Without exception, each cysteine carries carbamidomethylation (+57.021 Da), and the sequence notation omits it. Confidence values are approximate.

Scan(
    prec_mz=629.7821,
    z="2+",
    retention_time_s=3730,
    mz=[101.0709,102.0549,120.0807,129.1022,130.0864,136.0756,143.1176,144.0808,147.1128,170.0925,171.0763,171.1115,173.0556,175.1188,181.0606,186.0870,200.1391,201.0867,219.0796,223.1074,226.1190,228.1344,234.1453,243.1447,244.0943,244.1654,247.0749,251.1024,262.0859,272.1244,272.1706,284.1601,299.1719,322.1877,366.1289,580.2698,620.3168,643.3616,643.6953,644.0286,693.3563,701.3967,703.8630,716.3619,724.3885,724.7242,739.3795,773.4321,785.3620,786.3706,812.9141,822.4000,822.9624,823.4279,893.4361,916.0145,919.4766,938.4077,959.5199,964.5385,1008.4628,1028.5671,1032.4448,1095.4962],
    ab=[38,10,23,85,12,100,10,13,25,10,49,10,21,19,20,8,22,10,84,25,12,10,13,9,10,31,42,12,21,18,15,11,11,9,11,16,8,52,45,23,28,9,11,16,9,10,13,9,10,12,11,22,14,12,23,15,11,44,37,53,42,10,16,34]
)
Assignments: y1 +R at 175.1188, y2 +F at 322.1877, y4 +EE at 580.2698, y5 +L at 693.3563, y6 +E at 822.4000, y7 +A at 893.4361, y8 +D at 1008.4628, y9 +S at 1095.4962, b2 +YS at 251.1024, b3 +D at 366.1289, a2 at 223.1074, Imm-E at 102.0549, Imm-F at 120.0807, Imm-Y at 136.0756
Top candidate: YSDAELEEFR (confidence 0.99)
Modified residues: none | Theoretical neutral mass: 1257.5513 Da | Mass error: -1.3 ppm | Explained intensity: 26% | Backbone bonds with an ion: 8 of 9 | Observed mass: 1257.550 Da | Order taken from the database: none

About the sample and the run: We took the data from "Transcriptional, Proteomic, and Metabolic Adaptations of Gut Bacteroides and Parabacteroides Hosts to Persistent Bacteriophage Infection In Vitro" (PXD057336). Proteolysis: trypsin. Setup: Orbitrap Exploris 480, HCD.